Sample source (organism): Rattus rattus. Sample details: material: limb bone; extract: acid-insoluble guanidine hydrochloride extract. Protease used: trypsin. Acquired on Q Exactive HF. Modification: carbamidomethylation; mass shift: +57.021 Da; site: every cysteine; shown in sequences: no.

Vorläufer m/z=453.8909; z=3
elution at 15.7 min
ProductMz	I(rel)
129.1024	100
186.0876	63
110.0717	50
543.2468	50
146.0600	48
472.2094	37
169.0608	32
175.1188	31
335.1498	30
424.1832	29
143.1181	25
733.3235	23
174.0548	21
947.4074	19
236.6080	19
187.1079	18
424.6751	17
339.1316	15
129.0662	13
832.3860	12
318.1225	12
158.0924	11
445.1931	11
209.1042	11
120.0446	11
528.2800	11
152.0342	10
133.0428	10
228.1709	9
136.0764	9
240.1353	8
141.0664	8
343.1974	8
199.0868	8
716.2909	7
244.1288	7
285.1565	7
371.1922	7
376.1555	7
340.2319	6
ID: GQVKDVW(kyn)AHCR
Reliability: strong
Modifications: oxidation to kynurenine on W7 | Calculated monoisotopic mass: 1358.6514 Da | Error: -0.4 ppm | Bonds covered: 8 of 10 | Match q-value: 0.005 | Source protein: Secreted phosphoprotein 24 (Spp2, Q62740) | Position in protein: 118-128 | Neutral mass: 1358.651 Da | Order taken from the database: G1-Q2, K4-D5
Labelled peaks: 110.0717 (imm H), 133.0428 (imm C(cam)), 158.0924 (a(2)), 169.0608 (b(2)-NH3), 175.1188 (y(1)), 186.0876 (b(2)), 209.1042 (int(AH)), 228.1709 (int(VK)), 236.6080 (y(3)^2), 244.1288 (int(KD)), 285.1565 (b(3)), 318.1225 (y(2)-NH3), 335.1498 (y(2)), 343.1974 (int(VKD)), 472.2094 (y(3)), 528.2800 (b(5)), 543.2468 (y(4)), 716.2909 (y(5)-NH3), 733.3235 (y(5)), 832.3860 (y(6))